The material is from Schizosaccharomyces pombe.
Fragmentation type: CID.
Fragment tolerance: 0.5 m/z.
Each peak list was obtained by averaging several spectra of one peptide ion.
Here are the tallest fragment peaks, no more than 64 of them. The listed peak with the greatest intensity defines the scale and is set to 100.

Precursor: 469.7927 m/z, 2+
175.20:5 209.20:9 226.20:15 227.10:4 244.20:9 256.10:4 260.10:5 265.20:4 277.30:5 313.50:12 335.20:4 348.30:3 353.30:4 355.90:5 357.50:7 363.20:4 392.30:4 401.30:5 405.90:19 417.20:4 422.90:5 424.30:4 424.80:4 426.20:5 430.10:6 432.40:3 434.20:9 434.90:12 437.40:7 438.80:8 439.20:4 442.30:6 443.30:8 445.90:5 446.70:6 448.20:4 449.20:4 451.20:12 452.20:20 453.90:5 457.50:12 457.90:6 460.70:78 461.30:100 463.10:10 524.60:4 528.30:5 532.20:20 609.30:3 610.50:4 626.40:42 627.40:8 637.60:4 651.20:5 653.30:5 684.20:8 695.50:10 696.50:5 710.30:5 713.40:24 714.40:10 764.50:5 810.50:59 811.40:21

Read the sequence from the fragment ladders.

Converting the precursor at m/z 469.7927 (2+) to neutral mass gives 937.571 Da.

y ladder (C-terminus first), start = water + proton (19.018):
y1 175.20: +156.18 = R
y3 401.30: +226.10 = a gap that fits E + P, or L/I + L/I (order open)
y5 626.40: +225.10 = a gap that fits K/Q + P (order open)
y6 713.40: +87.00 = S
y7 810.50: +97.10 = P
Difference between MH+ and the last y ion: 128.08 = K/Q

The b ladder begins at 1.007 (a proton) and is read from the N-terminus:
b2 226.20: +225.19 = a gap that fits K/Q + P (order open)
b ion 764.50: +538.30 = residues left unassigned
Mass difference, last b ion to MH+ minus H2O: 156.07 = R

That gives (K/Q)PS<225.10><226.10>R; these steps do not settle the rest.

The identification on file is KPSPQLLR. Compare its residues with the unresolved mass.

- PQ: calculated 225.111, observed 225.10
- LL: calculated 226.168, observed 226.10
Peptide mass: 937.571 Da (calculated).

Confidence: 0.99
Assigned peaks: [(460.70, "p-H2O²⁺"), (810.50, "y7"), (626.40, "y5"), (713.40, "y6"), (811.40, "y7+i"), (405.90, "y7²⁺"), (226.20, "b2"), (714.40, "y6+i"), (695.50, "y6-H2O"), (209.20, "b2-NH3"), (627.40, "y5+i"), (764.50, "b7"), (401.30, "y3"), (175.20, "y1"), (392.30, "b4-H2O")]